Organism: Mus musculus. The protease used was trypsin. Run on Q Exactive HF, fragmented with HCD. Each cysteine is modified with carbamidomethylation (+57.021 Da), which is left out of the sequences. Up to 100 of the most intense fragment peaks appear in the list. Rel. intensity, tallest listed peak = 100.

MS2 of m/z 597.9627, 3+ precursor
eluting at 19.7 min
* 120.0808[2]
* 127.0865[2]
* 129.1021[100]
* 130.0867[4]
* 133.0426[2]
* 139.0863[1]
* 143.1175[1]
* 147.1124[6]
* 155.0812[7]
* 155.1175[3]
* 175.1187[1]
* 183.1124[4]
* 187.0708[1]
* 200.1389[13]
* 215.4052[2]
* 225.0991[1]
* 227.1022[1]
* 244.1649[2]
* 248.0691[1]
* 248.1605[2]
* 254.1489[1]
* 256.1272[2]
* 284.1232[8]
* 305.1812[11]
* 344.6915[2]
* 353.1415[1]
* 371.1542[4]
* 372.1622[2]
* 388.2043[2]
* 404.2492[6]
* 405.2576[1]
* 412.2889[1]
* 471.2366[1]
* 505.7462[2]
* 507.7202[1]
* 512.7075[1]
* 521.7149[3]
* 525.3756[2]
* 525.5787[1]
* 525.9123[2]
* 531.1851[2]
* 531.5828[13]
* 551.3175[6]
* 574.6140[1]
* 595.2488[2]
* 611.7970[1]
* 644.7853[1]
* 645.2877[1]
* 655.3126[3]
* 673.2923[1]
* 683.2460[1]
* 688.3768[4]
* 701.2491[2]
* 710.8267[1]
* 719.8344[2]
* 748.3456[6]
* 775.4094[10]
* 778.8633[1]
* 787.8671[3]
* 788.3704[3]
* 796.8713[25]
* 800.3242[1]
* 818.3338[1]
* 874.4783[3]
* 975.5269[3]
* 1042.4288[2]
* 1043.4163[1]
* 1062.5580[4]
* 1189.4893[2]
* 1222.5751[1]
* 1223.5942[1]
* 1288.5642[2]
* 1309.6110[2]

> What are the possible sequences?
  AKPGESCSTVSHFVGTK - almost certain

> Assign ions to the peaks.
y1 at 147.1124, y2 at 248.1605, y3 at 305.1812, y4 at 404.2492, y5 at 551.3175, y6 at 688.3768, y6^2 at 344.6915, y7 at 775.4094, y7^2 at 388.2043, y8 at 874.4783, y9 at 975.5269, y10 at 1062.5580, y11^2 at 611.7970, y12 at 1309.6110, y12^2 at 655.3126, y13^2 at 719.8344, y14^2 at 748.3456, y15^2 at 796.8713, y15^3 at 531.5828, b2 at 200.1389, y1-H2O at 129.1021, y1-NH3 at 130.0867, y13-H2O^2 at 710.8267, y15-H2O^2 at 787.8671, b2-NH3 at 183.1124, b8-NH3 at 800.3242, int. PG-CO at 127.0865, int. PG at 155.0812, int. GE at 187.0708, int. SH at 225.0991, int. SC at 248.0691, int. PGE at 284.1232, int. PGES at 371.1542, int. VSHF at 471.2366, int. PGESC at 531.1851, immonium F at 120.0808, immonium C(cam) at 133.0426, y15-H2O^2 M+1 at 788.3704